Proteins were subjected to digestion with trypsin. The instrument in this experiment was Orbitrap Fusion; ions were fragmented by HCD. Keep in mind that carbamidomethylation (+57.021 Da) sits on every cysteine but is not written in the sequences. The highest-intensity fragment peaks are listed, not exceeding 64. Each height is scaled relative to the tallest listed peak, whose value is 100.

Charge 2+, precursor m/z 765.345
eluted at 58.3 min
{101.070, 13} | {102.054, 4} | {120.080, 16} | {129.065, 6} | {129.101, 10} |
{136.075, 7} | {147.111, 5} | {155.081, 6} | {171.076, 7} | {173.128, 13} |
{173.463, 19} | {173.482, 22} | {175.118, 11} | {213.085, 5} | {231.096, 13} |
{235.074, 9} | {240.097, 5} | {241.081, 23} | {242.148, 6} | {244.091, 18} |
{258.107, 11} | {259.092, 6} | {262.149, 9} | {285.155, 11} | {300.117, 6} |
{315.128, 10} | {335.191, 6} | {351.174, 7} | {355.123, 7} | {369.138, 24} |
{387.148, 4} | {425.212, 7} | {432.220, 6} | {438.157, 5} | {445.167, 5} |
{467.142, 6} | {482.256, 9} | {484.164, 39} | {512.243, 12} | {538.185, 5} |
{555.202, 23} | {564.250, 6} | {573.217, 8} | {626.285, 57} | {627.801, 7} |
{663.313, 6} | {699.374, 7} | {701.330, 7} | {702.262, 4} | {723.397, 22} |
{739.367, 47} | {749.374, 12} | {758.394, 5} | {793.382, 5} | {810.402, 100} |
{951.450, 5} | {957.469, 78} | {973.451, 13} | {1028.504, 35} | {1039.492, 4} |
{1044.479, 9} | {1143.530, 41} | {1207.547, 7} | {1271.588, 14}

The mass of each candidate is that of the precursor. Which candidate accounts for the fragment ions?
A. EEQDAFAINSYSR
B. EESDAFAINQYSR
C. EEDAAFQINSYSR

The answer is A, EEQDAFAINSYSR. Matched b and y ions per candidate: 14 for A, 5 for B and 8 for C.

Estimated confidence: 99%
Assigned peaks:
101.07,imm Q
102.05,a1
120.08,imm F
136.08,imm Y
175.12,y1
231.10,a2
240.10,int(EQ-H2O)
241.08,b2-H2O
244.09,int(QD)
258.11,int(EQ)
259.09,b2
262.15,y2
315.13,int(QDA)
369.14,b3-H2O
387.15,b3
425.21,y3
484.16,b4-H2O
512.24,y4
555.20,b5-H2O
573.22,b5
626.29,y5
702.26,b6-H2O
739.37,y6
793.38,y7-NH3
810.40,y7
957.47,y8
1028.50,y9
1143.53,y10
1271.59,y11